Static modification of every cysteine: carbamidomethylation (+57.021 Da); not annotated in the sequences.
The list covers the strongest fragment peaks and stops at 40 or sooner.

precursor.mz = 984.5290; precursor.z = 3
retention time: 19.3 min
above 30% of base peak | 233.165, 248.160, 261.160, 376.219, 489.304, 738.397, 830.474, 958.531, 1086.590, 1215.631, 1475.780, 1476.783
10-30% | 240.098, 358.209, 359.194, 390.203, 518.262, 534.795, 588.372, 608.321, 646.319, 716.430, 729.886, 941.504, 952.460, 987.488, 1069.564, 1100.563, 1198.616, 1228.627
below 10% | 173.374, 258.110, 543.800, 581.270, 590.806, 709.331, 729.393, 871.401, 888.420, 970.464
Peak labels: no ion series assigned
Peptide call: no peptide assigned
Precursor neutral mass: 2950.565 Da

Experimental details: Sample origin: Acyrthosiphon pisum. Recorded for this sample: material: radula. Digestion of the proteins employed trypsin. Data were collected with HCD fragmentation on LTQ Orbitrap Velos.